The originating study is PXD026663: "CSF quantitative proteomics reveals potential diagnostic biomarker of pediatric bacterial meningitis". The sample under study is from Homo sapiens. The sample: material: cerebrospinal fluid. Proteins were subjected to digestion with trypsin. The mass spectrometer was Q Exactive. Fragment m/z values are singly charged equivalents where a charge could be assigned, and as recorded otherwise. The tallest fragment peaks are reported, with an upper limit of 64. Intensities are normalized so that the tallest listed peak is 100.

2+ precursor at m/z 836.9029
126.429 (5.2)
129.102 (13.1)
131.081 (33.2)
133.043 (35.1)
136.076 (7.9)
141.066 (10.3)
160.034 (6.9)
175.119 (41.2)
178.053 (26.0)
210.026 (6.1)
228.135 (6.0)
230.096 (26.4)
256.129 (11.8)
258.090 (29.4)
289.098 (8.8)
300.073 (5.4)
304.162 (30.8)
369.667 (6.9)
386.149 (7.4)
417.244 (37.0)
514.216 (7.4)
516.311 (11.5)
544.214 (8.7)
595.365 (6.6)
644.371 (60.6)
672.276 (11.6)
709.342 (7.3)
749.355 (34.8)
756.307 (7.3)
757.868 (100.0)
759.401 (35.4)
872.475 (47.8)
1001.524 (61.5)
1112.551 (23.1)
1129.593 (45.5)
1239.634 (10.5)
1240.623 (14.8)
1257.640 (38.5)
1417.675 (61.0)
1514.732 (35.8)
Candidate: (cam)-TPC(cam)QQELDQVLER (moderate, 80%)
Fragment matches: 175.119 -> y1 | 304.162 -> y2 | 417.244 -> y3 | 516.311 -> y4 | 644.371 -> y5 | 759.401 -> y6 | 872.475 -> y7 | 1001.524 -> y8 | 1129.593 -> y9 | 1257.640 -> y10 | 1417.675 -> y11 | 709.342 -> y11²⁺ | 1514.732 -> y12 | 757.868 -> y12²⁺ | 256.129 -> b2 | 544.214 -> b4 | 672.276 -> b5 | 1112.551 -> y9-NH3 | 1239.634 -> y10-H2O | 1240.623 -> y10-NH3 | 749.355 -> y12-NH3²⁺ | 131.081 -> a1 | 228.135 -> a2 | 230.096 -> int PC(cam)-CO | 258.090 -> int PC(cam) | 289.098 -> int C(cam)Q | 386.149 -> int PC(cam)Q | 133.043 -> immonium C(cam)